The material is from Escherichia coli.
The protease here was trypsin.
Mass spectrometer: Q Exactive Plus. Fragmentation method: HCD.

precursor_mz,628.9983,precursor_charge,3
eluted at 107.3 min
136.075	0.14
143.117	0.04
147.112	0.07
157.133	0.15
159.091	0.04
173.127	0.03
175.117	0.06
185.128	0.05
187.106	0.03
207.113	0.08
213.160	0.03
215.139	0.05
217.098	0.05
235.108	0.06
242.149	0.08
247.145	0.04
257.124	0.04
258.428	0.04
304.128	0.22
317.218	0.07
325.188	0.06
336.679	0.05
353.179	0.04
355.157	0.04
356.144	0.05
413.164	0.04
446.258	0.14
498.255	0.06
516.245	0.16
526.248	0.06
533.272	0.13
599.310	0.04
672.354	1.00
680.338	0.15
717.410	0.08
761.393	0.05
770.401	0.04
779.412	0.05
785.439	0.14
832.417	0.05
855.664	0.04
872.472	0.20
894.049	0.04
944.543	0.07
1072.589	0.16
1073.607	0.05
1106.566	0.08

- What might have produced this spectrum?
  1) QGALYFVSFSIPEEGLK | 0.99

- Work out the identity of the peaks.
  672.354 y6
872.472 y8
516.245 b5-17
680.338 b6
157.133 internal AL-28
136.075 imm. Y
446.258 y4
785.439 y7
533.272 b5
1106.566 y10
207.113 internal SF-28
242.149 internal GAL
317.218 y3
147.112 y1
526.248 internal PEEGL
235.108 internal SF
761.393 b7-18
356.144 internal PEE
217.098 internal SF-18
779.412 b7
336.679 y6^2+
185.128 internal AL
257.124 b3
353.179 b4-17
413.164 internal PEEG
247.145 internal FV
187.106 internal VS